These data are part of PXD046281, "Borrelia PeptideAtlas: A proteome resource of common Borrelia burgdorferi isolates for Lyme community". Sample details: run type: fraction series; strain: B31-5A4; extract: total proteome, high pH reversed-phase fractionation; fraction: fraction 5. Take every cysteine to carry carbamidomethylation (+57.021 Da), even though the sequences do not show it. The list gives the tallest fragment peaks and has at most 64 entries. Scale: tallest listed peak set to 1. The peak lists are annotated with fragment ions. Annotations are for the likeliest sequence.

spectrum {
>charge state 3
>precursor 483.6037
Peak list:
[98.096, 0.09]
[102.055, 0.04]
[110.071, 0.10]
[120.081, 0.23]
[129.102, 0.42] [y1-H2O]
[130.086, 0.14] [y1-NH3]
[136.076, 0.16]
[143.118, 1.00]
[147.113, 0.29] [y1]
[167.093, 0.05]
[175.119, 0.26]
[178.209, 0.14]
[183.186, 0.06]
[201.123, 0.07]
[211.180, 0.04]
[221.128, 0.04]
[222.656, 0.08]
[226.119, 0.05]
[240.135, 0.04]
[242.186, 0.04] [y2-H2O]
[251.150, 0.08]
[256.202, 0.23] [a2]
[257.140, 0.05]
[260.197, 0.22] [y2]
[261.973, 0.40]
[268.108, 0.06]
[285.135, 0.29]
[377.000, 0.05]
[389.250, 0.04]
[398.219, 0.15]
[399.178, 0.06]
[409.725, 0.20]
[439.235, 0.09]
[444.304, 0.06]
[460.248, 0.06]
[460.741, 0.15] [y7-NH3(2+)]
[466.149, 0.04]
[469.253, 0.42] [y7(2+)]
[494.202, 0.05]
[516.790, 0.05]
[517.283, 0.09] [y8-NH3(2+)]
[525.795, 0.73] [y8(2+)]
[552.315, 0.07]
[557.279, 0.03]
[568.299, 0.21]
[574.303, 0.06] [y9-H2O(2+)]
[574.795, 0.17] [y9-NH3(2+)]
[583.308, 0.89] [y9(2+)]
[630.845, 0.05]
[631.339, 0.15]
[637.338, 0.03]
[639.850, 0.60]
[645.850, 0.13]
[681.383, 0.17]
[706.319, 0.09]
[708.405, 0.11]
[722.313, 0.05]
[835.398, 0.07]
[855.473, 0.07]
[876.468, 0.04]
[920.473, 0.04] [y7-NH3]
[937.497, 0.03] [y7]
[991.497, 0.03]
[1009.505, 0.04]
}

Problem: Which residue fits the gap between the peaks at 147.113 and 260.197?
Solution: The distance between the peaks is 113.084, which fits the residue mass of leucine or isoleucine (L/I), 113.084.

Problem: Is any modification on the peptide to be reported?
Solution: Yes, record acetylation on the N-terminus, oxidation on M5 and oxidation on M6.

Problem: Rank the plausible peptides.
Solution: {"[Acetyl]-LKDLM[Oxidation]M[Oxidation]NRLLK": "near certain"}

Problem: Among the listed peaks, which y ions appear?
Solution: y1, y2, y7, y8 and y9.

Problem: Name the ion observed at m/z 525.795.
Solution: m/z 525.795 is assigned as y8(2+), that is, the last 8 residues (LMMNRLLK), charge 2+.